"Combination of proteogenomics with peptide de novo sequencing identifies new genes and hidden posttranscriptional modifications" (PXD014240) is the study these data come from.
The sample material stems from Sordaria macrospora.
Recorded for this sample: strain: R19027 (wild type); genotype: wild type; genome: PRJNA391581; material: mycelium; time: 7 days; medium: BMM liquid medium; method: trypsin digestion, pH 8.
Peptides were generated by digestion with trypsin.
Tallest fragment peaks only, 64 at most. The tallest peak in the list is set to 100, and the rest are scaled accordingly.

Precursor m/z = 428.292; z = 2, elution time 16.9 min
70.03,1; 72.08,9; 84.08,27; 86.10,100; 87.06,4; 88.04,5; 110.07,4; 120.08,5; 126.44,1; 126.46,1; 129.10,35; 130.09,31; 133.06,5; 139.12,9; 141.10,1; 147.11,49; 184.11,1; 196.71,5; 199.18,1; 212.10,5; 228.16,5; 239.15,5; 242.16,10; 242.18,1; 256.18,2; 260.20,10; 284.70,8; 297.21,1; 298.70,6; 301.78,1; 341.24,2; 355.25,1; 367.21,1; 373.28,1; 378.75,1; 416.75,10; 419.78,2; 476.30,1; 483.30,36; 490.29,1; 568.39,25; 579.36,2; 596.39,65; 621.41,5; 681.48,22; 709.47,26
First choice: VIRNLIK
Reliability: 35%
Could also be: none in contention
Ions assigned: 147.11 (y1+) | 260.20 (y2+) | 373.28 (y3+) | 378.75 (y6++) | 483.30 (b4+) | 242.16 (b4++) | 596.39 (b5+) | 298.70 (b5++) | 709.47 (b6+) | 355.25 (b6++) | 129.10 (y1-H2O+) | 130.09 (y1-NH3+) | 579.36 (b5-NH3+) | 568.39 (a5+) | 681.48 (a6+) | 419.78 (prec-NH3++) | 72.08 (immonium V) | 84.08 (immonium K-NH3) | 86.10 (immonium L/I) | 87.06 (immonium N)